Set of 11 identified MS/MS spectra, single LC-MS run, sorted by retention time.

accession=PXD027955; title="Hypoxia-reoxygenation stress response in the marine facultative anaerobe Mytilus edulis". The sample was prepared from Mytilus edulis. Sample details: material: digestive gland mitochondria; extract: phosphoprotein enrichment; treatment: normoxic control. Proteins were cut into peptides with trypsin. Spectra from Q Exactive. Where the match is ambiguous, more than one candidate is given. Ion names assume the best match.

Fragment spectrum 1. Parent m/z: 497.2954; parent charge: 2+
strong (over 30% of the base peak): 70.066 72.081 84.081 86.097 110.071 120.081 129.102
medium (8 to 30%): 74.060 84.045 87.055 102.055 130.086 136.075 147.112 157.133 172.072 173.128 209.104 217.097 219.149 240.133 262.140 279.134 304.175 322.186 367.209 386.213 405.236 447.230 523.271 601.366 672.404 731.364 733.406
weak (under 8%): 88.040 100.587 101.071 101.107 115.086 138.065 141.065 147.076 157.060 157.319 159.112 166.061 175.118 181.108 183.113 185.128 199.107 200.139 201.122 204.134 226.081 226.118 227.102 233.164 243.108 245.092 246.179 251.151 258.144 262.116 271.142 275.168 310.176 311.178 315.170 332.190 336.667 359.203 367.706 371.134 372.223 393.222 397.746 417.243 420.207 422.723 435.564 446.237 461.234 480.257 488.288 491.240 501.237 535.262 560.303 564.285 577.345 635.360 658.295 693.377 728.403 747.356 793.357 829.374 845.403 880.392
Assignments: y1 +K = 147.112, y2 +V = 246.179, y4 +GN = 417.243, y5 +A = 488.288, y6 +L = 601.366, y7 +A = 672.404, y8^2+ +H = 405.236, b2 +AI = 185.128, b3 +H = 322.186, b4 +A = 393.222, b6 +LA = 577.345, y1-H2O = 129.102, y1-NH3 = 130.086, b3-H2O = 304.175, a2 = 157.133, int(AGN) = 243.108, int(GNV) = 271.142, imm V = 72.081, imm K-NH3 = 84.081, imm L/I = 86.097, imm N = 87.055, imm K = 101.107, imm H = 110.071
Candidates: {"AIHALAGNVK": 0.99}
Modified residues: none | Elemental formula: C44H76N14O12 | Share of listed intensity explained: 45% | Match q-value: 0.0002 | Protein's organism: Mytilus edulis

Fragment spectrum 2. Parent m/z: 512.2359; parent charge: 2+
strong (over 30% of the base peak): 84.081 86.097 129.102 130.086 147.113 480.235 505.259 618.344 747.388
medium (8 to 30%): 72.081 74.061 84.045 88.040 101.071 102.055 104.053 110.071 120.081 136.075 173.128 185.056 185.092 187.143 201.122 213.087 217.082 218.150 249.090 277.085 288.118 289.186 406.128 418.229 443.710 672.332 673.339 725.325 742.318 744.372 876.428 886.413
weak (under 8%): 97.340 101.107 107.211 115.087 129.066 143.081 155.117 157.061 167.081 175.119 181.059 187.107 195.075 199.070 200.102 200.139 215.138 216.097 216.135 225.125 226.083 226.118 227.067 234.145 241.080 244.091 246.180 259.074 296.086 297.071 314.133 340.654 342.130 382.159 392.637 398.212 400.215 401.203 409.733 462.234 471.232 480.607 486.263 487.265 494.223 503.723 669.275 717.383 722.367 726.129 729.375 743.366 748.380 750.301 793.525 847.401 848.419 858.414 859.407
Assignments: y1 +K = 147.113, y2 +A = 218.150, y3 +A = 289.186, y4 +E = 418.229, y5 +S = 505.259, y6 +L = 618.344, y7 +E = 747.388, y8 +E = 876.428, b2 +M(ox)E = 277.085, b3 +E = 406.128, y1-H2O = 129.102, y1-NH3 = 130.086, y2-H2O = 200.139, y2-NH3 = 201.122, y4-H2O = 400.215, y4-NH3 = 401.203, y7-H2O = 729.375, y8-H2O = 858.414, y8-NH3 = 859.407, b2-CH4SO = 213.087, b2-H2O = 259.074, b3-CH4SO = 342.130, b7-CH4SO = 742.318, a2 = 249.090, prec-CH4SO^2+ = 480.235, prec-NH3^2+ = 503.723, int(SEA) = 288.118, imm E-H2O = 84.045, imm K-NH3 = 84.081, imm L/I = 86.097, imm K = 101.107, imm E = 102.055, imm M = 104.053
Candidates: {"M(ox)EELSEAAK": 0.99}
Modified residues: oxidation on M1 | Elemental formula: C41H70N10O18S | Share of listed intensity explained: 63% | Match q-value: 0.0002 | Protein's organism: Mytilus edulis

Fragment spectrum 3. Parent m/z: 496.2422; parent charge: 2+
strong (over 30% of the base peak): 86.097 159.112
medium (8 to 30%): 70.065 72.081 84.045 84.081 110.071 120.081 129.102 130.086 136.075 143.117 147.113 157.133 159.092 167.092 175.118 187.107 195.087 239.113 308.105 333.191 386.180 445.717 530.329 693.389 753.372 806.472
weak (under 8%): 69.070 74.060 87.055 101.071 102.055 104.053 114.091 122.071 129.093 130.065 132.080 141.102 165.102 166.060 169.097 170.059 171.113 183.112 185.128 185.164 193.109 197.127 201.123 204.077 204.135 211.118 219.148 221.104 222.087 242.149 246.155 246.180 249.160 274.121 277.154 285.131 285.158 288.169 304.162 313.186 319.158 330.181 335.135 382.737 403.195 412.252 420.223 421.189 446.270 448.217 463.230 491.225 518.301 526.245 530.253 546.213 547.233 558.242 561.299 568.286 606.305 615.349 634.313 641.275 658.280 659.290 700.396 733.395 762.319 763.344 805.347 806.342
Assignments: y1 +K = 147.113, y2 +W = 333.191, y3 +L = 446.270, y4 +C(cam) = 606.305, y5 +F = 753.372, y6^2+ +H = 445.717, b2 +TH = 239.113, b3 +F = 386.180, b4 +C(cam) = 546.213, b5 +L = 659.290, y1-H2O = 129.102, y1-NH3 = 130.086, b2-H2O = 221.104, b5-H2O = 641.275, a1 = 74.060, a2 = 211.118, int(FC(cam)L) = 421.189, imm K-NH3 = 84.081, imm L/I = 86.097, imm H = 110.071, imm F = 120.081, imm W = 159.092
Candidates: {"THFC(cam)LWK": 0.99}
Modified residues: carbamidomethylation on C4 | Elemental formula: C47H66N12O10S | Share of listed intensity explained: 45% | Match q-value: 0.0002 | Protein's organism: Mytilus edulis
Further peaks fit a co-eluting peptide: SVIYGNIVK, 2+, precursor 496.79. Ions: b2 = 187.107, y2 = 246.180, y5 = 530.329, b6 = 634.313, y6 = 693.389, y7 = 806.472

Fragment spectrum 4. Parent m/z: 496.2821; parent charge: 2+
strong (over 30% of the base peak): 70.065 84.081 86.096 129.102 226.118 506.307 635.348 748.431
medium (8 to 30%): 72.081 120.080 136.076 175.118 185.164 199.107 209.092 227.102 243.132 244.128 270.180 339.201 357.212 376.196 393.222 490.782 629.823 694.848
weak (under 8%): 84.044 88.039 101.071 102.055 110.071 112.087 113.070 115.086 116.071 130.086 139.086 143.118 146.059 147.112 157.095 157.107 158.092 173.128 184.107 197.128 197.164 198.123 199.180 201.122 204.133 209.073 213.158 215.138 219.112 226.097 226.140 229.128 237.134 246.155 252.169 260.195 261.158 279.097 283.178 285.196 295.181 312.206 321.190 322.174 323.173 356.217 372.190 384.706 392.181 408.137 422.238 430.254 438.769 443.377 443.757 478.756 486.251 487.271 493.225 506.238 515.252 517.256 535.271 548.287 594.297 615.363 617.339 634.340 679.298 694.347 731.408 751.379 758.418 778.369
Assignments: y1 +R = 175.118, y2 +A = 246.155, y3 +F = 393.222, y4 +I = 506.307, y5 +E = 635.348, y6 +L = 748.431, y7^2+ +K = 438.769, b2 +DK = 244.128, b3 +L = 357.212, b4 +E = 486.251, y1-H2O = 157.107, y1-NH3 = 158.092, y2-NH3 = 229.128, y3-NH3 = 376.196, y5-H2O = 617.339, y6-NH3 = 731.408, y7-NH3^2+ = 430.254, b2-H2O = 226.118, b2-NH3 = 227.102, b3-H2O = 339.201, a1 = 88.039, prec-H2O^2+ = 487.271, int(LE-CO) = 215.138, int(FA) = 219.112, int(LE) = 243.132, int(IF) = 261.158, int(LEI) = 356.217, imm E-H2O = 84.044, imm K-NH3 = 84.081, imm L/I = 86.096, imm E = 102.055, imm R-NH3 = 112.087, imm F = 120.080
Candidates: {"DKLEIFAR": 0.99}
Modified residues: none | Elemental formula: C45H74N12O13 | Share of listed intensity explained: 57% | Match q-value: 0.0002 | Protein's organism: Mytilus edulis

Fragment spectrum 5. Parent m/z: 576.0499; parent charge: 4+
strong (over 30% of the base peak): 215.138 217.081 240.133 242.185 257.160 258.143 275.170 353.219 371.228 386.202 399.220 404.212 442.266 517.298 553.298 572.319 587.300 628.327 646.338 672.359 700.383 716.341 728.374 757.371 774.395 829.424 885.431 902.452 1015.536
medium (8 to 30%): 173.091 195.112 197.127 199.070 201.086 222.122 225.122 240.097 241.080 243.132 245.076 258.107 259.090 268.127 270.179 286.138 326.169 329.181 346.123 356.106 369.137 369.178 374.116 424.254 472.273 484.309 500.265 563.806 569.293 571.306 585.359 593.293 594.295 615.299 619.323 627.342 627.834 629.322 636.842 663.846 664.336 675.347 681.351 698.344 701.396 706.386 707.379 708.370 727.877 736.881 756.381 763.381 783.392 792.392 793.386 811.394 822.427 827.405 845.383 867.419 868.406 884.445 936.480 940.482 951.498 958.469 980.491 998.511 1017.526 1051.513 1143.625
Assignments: y2 +QK = 275.170, y3 +E = 404.212, y4 +I = 517.298, y5 +E = 646.338, y6 +Q = 774.395, y7 +Q = 902.452, y8 +I = 1015.536, y9 +K = 1143.625, y9^2+ = 572.319, y10^2+ +E = 636.842, y11^2+ +A = 672.359, y12^2+ +E = 736.881, b2 +IK = 242.185, b3 +E = 371.228, b4 +I = 484.309, b5 +T = 585.359, b6 +D = 700.383, b7 +E = 829.424, b8 +E = 958.469, y2-H2O = 257.160, y2-NH3 = 258.143, y3-H2O = 386.202, y4-NH3 = 500.265, y5-H2O = 628.327, y6-H2O = 756.381, y6-NH3 = 757.371, y7-H2O = 884.445, y7-NH3 = 885.431, y8-NH3 = 998.511, y9-NH3^2+ = 563.806, y10-H2O^2+ = 627.834, y11-NH3^2+ = 663.846, y12-H2O^2+ = 727.877, y13-H2O^2+ = 792.392, b3-H2O = 353.219, b16-H2O^2+ = 940.482, int(EA-CO) = 173.091, int(IT-H2O) = 197.127, int(TD-H2O) = 199.070, int(EA) = 201.086, int(IT) = 215.138, int(TD) = 217.081, int(EI-H2O) = 225.122, int(QE-H2O) = 240.097, int(EE-H2O) = 241.080, int(EI) = 243.132, int(DE) = 245.076, int(QE) = 258.107, int(EE) = 259.090, int(AEK) = 329.181, int(TDE) = 346.123, int(DEE-H2O) = 356.106, int(DEE) = 374.116, int(AEKI) = 442.266, int(KEIT) = 472.273, y12-H2O^2+ isotope = 728.374
Candidates: {"IKEITDEEAEKIQQEIEQK": 0.99}
Modified residues: none | Elemental formula: C98H165N25O38 | Share of listed intensity explained: 67% | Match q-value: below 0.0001 | Protein's organism: Mytilus edulis

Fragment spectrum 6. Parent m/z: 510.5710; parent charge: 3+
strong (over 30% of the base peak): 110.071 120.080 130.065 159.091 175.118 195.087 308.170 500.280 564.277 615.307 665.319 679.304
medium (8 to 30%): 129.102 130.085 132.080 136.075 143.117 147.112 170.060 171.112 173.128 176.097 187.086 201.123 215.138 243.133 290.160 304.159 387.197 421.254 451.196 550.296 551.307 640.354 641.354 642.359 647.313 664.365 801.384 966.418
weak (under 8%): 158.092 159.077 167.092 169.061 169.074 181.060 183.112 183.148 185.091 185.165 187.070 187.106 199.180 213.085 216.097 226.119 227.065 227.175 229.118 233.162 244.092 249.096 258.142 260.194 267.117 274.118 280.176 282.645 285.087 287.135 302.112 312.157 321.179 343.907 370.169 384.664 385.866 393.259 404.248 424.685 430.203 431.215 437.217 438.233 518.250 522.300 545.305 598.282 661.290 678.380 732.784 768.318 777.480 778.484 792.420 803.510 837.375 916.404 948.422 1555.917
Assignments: y1 +R = 175.118, y2 +E = 304.159, y3 +M(ox) = 451.196, y4 +L = 564.277, y4^2+ = 282.645, y5 +D = 679.304, b2 +HG = 195.087, b3 +I = 308.170, b4 +I = 421.254, b5 +E = 550.296, b6 +D = 665.319, b8 +WD = 966.418, y1-NH3 = 158.092, y2-NH3 = 287.135, y3-CH4SO = 387.197, y4-CH4SO = 500.280, y5-CH4SO = 615.307, y5-H2O = 661.290, y6-CH4SO = 801.384, y6-NH3^2+ = 424.685, b3-H2O = 290.160, b6-H2O = 647.313, b8-H2O = 948.422, a2 = 167.092, a3 = 280.176, a4 = 393.259, a5 = 522.300, int(GI-CO) = 143.117, int(GI) = 171.112, int(II-CO) = 199.180, int(DL-CO) = 201.123, int(IE-CO) = 215.138, int(II) = 227.175, int(DL) = 229.118, int(IE) = 243.133, int(DW-CO) = 274.118, int(DW) = 302.112, imm H = 110.071, imm W = 159.091
Candidates: {"HGIIEDWDLM(ox)ER": 0.99}
Modified residues: oxidation on M10 | Elemental formula: C66H100N18O22S | Share of listed intensity explained: 65% | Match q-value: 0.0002 | Protein's organism: Mytilus edulis

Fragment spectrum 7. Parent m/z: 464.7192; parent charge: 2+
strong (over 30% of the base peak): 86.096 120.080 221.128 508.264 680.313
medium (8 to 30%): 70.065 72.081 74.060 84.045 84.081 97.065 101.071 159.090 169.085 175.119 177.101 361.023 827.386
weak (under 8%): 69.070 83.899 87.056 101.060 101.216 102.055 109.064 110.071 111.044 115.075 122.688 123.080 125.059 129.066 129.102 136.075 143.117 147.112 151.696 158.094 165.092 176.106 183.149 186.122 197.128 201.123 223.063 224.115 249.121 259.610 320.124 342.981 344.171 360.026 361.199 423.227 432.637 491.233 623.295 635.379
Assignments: y1 +R = 175.119, y2 +W = 361.199, y3 +F = 508.264, y4 +D = 623.295, y5 +G = 680.313, y6 +F = 827.386, b2 +TF = 249.121, y1-NH3 = 158.094, y2-NH3 = 344.171, y3-NH3 = 491.233, a1 = 74.060, a2 = 221.128, int(FGD) = 320.124, imm F = 120.080, imm W = 159.090
Candidates: {"TFGDFWR": 0.99}
Modified residues: none | Elemental formula: C45H57N11O11 | Share of listed intensity explained: 57% | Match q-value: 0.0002

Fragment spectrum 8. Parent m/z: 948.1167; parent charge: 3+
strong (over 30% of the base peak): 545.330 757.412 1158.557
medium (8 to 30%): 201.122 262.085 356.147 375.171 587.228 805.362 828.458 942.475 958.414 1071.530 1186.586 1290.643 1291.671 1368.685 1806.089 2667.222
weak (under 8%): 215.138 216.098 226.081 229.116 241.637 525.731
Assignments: y5 = 545.330, y7 +PD = 757.412, y8 +A = 828.458, y9 +N = 942.475, y10 +E = 1071.530, y11 +S = 1158.557, y13 +PI = 1368.685, b2 +DI = 229.116, b5 +END = 587.228, a2 = 201.122, int(TL) = 215.138, int(GAS) = 216.098, int(M(ox)N) = 262.085, int(LM(ox)N) = 375.171
Candidates: {"DIENDAVLM(ox)NAGASGPISENAPDPSTLK": 0.90}
Modified residues: oxidation on M9 | Elemental formula: C118H192N32O47S | Share of listed intensity explained: 75% | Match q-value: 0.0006 | Protein's organism: Mytilus edulis

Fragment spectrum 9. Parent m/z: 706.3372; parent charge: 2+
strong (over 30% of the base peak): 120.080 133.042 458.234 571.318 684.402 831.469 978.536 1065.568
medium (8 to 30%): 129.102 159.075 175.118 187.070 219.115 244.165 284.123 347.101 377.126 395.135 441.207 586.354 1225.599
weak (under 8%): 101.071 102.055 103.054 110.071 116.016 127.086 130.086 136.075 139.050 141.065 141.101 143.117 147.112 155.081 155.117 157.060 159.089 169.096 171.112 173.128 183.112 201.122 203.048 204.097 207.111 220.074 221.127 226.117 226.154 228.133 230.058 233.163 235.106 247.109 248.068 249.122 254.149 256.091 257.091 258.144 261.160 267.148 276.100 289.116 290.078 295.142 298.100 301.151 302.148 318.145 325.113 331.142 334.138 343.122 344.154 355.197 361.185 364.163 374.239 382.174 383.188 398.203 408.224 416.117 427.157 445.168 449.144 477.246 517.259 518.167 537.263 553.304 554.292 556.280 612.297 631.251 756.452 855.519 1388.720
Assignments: y1 +R = 175.118, y3 +GE = 361.185, y4 +P = 458.234, y5 +L = 571.318, y6 +L = 684.402, y7 +F = 831.469, y8 +F = 978.536, y9 +S = 1065.568, y10 +C(cam) = 1225.599, b2 +GE = 187.070, b3 +C(cam) = 347.101, y3-NH3 = 344.154, y4-NH3 = 441.207, y5-H2O = 553.304, y5-NH3 = 554.292, b4-H2O = 416.117, a2 = 159.075, int(PG-CO) = 127.086, int(PG) = 155.081, int(SF-CO) = 207.111, int(C(cam)S-CO) = 220.074, int(C(cam)S-H2O) = 230.058, int(FL-CO) = 233.163, int(SF) = 235.106, int(C(cam)S) = 248.068, int(FL) = 261.160, int(FF-CO) = 267.148, int(PGE) = 284.123, int(EC(cam)) = 290.078, int(FF) = 295.142, int(SFF-H2O) = 364.163, int(C(cam)SF-H2O) = 377.126, int(SFF) = 382.174, int(C(cam)SF) = 395.135, int(FFL) = 408.224, imm E = 102.055, imm F = 120.080, imm C(cam) = 133.042
Candidates: {"GEC(cam)SFFLLPGER": 0.99}
Modified residues: carbamidomethylation on C3 | Elemental formula: C63H94N16O19S | Share of listed intensity explained: 74% | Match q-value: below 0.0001

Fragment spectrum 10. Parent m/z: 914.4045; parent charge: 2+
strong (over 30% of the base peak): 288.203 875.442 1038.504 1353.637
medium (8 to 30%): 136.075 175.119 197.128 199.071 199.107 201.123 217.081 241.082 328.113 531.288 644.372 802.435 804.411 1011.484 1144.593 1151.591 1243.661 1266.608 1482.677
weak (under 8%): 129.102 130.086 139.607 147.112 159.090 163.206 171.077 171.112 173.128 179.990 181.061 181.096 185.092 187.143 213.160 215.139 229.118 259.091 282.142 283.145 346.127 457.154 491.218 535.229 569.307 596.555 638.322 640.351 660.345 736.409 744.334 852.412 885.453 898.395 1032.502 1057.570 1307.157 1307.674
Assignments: y1 +R = 175.119, y2 +L = 288.203, y4 +QD = 531.288, y5 +I = 644.372, y6 +C(cam) = 804.411, y7 +A = 875.442, y8 +Y = 1038.504, y9 +I = 1151.591, y10 +D = 1266.608, y11 +S = 1353.637, y12 +E = 1482.677, b2 +ES = 217.081, b3 +E = 346.127, b2-H2O = 199.071, b3-H2O = 328.113, b4-H2O = 457.154, int(DI-CO) = 201.123, int(DI) = 229.118, int(EE-H2O) = 241.082, int(EE) = 259.091, imm Y = 136.075
Candidates: {"ESEESDIYAC(cam)IQDLR": 0.99}
Modified residues: carbamidomethylation on C10 | Elemental formula: C75H118N20O31S | Share of listed intensity explained: 64% | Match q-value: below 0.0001 | Protein's organism: Mytilus edulis

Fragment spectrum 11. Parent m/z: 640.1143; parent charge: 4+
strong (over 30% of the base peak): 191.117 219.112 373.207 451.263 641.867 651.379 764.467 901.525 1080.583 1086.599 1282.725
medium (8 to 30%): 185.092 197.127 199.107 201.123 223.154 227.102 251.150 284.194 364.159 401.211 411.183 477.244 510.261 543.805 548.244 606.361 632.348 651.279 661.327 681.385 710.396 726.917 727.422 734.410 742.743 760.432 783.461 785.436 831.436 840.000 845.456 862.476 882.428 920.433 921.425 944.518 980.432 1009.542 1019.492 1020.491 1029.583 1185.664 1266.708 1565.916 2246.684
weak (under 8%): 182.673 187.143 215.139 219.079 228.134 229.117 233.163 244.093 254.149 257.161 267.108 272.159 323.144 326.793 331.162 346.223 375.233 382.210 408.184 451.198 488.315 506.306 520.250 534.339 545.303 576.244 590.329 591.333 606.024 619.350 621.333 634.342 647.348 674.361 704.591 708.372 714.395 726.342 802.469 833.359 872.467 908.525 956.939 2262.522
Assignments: y3 +TVR = 375.233, y4 +L = 488.315, y5 +Y = 651.379, y6 +I = 764.467, y7 +H = 901.525, y7^2+ = 451.263, y8 +Q = 1029.583, y9 +G = 1086.599, y9^2+ = 543.805, y10 +V = 1185.664, y11 +P = 1282.725, y11^2+ = 641.867, y13^2+ +GL = 726.917, y14 +L = 1565.916, y14^2+ = 783.461, y15^2+ +I = 840.000, y16^2+ +H = 908.525, y16^3+ = 606.024, y18^3+ +PE = 681.385, y19^3+ +S = 710.396, y20^3+ +P = 742.743, b2 +FA = 219.112, y2-NH3 = 257.161, b14-H2O^2+ = 727.422, a2 = 191.117, int(PS) = 185.092, int(LT-CO) = 187.143, int(PV) = 197.127, int(PE-CO) = 199.107, int(TV) = 201.123, int(LT) = 215.139, int(HI-CO) = 223.154, int(PE) = 227.102, int(HI) = 251.150, int(PVG) = 254.149, int(EH) = 267.108, int(ILG) = 284.194, int(GQH) = 323.144, int(PEH) = 364.159, int(PVGQ) = 382.210, int(PSPE) = 411.183, int(PEHI) = 477.244, int(PSPEH) = 548.244, int(PEHIL) = 590.329, int(PVGQHI) = 632.348, int(PEHILG) = 647.348, int(PSPEHI) = 661.327, y16^3+ isotope = 606.361
Candidates: {"FALPSPEHILGLPVGQHIYLTVR": 0.99}
Modified residues: none | Elemental formula: C121H189N31O30 | Share of listed intensity explained: 63% | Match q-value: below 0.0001 | Protein's organism: Mytilus edulis